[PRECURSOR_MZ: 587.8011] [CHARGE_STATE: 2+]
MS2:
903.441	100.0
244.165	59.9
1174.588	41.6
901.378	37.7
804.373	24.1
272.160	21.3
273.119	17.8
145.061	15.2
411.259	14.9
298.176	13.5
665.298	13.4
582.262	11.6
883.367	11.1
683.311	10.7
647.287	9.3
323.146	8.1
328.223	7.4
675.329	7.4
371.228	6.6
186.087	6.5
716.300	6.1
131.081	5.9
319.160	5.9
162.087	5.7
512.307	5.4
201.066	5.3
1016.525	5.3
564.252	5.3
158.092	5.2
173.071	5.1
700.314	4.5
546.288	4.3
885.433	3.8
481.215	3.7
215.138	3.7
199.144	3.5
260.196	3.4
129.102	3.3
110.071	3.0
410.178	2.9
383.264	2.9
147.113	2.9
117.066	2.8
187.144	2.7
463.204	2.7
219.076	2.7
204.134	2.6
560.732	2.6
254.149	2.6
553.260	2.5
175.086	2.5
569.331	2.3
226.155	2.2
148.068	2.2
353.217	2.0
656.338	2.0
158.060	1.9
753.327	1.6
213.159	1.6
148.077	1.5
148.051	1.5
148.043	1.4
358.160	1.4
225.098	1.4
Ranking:
#1 (cam)-TIVEEVQDGK (prob. 75%)
Assignments:
ion	m/z
y1-H2O	129.102
a1	131.081
y1	147.113
y2	204.134
int. IV	213.159
a2	244.165
b2-H2O	254.149
b2	272.160
y3	319.160
b3-H2O	353.217
int. VEE	358.160
b3	371.228
y5	546.288
y6	675.329
y7	804.373
y8-H2O	885.433
y8	903.441
y9	1016.525
prec	1174.588

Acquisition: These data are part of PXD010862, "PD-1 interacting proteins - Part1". The sample was obtained from Mus musculus. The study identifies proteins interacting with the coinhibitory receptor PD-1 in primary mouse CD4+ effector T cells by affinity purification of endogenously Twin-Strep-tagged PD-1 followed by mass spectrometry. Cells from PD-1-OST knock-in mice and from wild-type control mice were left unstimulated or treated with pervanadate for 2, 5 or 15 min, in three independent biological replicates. Sample details: material: CD4+ effector T cells; extract: Strep-Tactin affinity purification of PD-1 complexes. Digested with trypsin. Instrument = Orbitrap Fusion Lumos. The peak lists were processed by MaxQuant, which moves fragments of known charge to their 1+ m/z.